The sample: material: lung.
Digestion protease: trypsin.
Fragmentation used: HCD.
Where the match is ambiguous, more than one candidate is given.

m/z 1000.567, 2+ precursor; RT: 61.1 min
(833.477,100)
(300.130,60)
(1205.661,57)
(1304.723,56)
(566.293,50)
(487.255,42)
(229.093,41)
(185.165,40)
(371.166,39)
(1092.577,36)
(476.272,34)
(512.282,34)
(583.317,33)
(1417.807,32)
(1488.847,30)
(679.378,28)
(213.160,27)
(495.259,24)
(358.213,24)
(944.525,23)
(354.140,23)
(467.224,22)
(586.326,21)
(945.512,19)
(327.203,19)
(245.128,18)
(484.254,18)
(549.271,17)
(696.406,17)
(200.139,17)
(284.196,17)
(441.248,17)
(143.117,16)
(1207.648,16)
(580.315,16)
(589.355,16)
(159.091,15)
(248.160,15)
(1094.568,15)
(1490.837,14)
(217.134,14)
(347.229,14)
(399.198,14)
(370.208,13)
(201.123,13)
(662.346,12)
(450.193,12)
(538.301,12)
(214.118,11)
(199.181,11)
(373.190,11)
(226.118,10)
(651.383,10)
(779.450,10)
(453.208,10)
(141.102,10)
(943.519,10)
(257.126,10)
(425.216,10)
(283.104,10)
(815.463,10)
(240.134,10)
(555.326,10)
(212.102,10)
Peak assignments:
y2 +TK 248.16
y3 +V 347.23
y4 +E 476.27
y5 +L 589.36
y7 +PF 833.48
y9 +MQ 1092.58
y10 +I 1205.66
y11 +V 1304.72
y12 +L 1417.81
y13 +A 1488.85
b2 +LV 213.16
b3 +N 327.20
b4 +N 441.25
b5 +A 512.28
b6 +A 583.32
b7 +L 696.41
y7-H2O 815.46
y8-H2O 943.52
b5-NH3 495.26
b6-NH3 566.29
b7-NH3 679.38
a2 185.17
a6 555.33
internal VT 201.12
internal VN 214.12
internal PF-CO 217.13
internal QP 226.12
internal NN 229.09
internal PF 245.13
internal NAA 257.13
internal ALV 284.20
internal NNA 300.13
internal PFL 358.21
internal NAAL 370.21
internal NNAA 371.17
internal IMQ 373.19
internal VNNA 399.20
internal PFLE 487.26
internal PFLEV 586.33
Possible identities: {"LVNNAALVIMQPFLEVTK": "99%"}
Chemical formula: C92H154N22O25S
Monoisotopic mass: 1999.1176 Da
Share of listed intensity explained: 75%
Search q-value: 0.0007
Precursor neutral mass: 1999.119 Da
Specificity: one end was not made by the enzyme